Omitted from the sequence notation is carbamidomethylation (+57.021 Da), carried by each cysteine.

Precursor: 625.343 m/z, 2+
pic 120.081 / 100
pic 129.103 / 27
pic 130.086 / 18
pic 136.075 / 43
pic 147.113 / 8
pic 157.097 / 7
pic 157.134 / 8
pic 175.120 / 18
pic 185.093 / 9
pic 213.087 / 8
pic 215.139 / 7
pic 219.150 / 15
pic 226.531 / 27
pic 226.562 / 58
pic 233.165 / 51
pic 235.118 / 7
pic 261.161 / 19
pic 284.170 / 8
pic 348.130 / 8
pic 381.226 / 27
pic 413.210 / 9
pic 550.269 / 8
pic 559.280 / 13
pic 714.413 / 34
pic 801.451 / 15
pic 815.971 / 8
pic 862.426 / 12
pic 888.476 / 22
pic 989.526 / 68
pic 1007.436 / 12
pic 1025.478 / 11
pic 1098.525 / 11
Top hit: FLTSSPELLSR, confident
Modified residues: none | Elemental formula: C56H92N14O18 | Calculated monoisotopic mass: 1248.6714 Da | Explained intensity: 51% | Cleavages seen: 5 of 10 | Stretches of unproven order: F1-L2, P6-S10
Fragment matches: 120.081 imm F | 157.097 SP-CO internal | 175.120 y1 | 185.093 SP internal | 215.139 LT internal | 233.165 a2 | 261.161 b2 | 714.413 y6 | 801.451 y7 | 888.476 y8 | 989.526 y9

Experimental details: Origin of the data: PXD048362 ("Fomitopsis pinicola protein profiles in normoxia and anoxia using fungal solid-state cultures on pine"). Sample organism: Fomitopsis pinicola. Protein cleavage by trypsin. Spectra from Orbitrap Exploris 480.